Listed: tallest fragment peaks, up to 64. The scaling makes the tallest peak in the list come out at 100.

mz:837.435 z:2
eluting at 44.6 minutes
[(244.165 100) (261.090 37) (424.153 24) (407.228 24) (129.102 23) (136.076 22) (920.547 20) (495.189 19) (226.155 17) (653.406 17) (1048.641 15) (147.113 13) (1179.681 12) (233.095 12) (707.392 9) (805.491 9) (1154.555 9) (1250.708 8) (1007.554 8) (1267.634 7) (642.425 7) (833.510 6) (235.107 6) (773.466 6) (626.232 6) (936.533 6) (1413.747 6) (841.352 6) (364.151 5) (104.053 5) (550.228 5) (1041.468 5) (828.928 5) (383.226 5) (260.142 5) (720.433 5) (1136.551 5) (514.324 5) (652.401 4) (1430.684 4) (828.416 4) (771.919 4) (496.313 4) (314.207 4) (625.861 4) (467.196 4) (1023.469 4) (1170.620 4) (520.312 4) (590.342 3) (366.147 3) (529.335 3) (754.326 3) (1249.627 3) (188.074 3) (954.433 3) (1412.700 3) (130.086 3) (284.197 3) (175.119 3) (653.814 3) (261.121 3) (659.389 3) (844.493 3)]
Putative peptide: MEYAMKSLSLLYPK, probability 0.99
Modified residues: none; Monoisotopic mass: 1672.8568 Da; Residues the ladder does not order: none
Annotation: 147.113 [y1], 244.165 [y2], 407.228 [y3], 520.312 [y4], 720.433 [y6], 833.510 [y7], 920.547 [y8], 1048.641 [y9], 1179.681 [y10], 590.342 [y10++], 1250.708 [y11], 625.861 [y11++], 707.392 [y12++], 771.919 [y13++], 261.090 [b2], 424.153 [b3], 495.189 [b4], 626.232 [b5], 754.326 [b6], 841.352 [b7], 954.433 [b8], 1041.468 [b9], 1154.555 [b10], 1267.634 [b11], 1430.684 [b12], 129.102 [y1-H2O], 130.086 [y1-NH3], 226.155 [y2-H2O], 1023.469 [b9-H2O], 1136.551 [b10-H2O], 1249.627 [b11-H2O], 1412.700 [b12-H2O], 233.095 [a2], 467.196 [a4], 828.928 [p-NH3++], 235.107 [internal YA], 260.142 [internal MK], 261.121 [internal YP], 314.207 [internal LSL], 364.151 [internal EYA], 366.147 [internal YAM], 104.053 [imm. M], 136.076 [imm. Y]

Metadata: Tandem mass spectra were obtained by HCD. Material: synthetic peptides.